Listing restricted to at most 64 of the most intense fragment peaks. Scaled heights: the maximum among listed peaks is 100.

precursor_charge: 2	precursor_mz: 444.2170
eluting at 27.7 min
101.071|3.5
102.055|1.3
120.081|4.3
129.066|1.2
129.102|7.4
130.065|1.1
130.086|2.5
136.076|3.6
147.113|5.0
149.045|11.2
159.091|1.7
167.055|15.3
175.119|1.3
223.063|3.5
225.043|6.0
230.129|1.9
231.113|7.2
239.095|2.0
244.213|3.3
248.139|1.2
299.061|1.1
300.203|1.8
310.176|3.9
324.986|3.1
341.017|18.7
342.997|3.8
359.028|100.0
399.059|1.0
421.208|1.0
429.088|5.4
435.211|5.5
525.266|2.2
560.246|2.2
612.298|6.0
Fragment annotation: 147.113 = y1 +K; 310.176 = y2 +Y; 525.266 = y4 +SQ; 612.298 = y5 +S; 129.102 = y1-H2O; 130.086 = y1-NH3; 421.208 = y3-NH3; 560.246 = b5-H2O; 101.071 = a1; 248.139 = a2; 435.211 = precursor-H2O++; 120.081 = F immonium; 136.076 = Y immonium
Hits:
* QFSSQYK (near certain, 99%)
Calculated mass: 886.4185 Da
Error: +1.1 ppm
Share of listed intensity explained: 20%
Protein match: Ras-related protein Rab-7b (EHI_081330, A0A8U0WPE3)
Observed mass: 886.419 Da
Order taken from the database: Q1-F2, S4-Q5

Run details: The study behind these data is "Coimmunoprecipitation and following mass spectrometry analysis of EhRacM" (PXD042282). The sample was sourced from Entamoeba histolytica HM-1:IMSS. Recorded for this sample: strain: HM-1:IMSS; material: trophozoites; genotype: HA-EhRacM overexpression; treatment: DSP crosslinking; medium: BIS medium; extract: anti-HA co-immunoprecipitation eluate. Protease for the digest: trypsin. MS used: Orbitrap Fusion Lumos.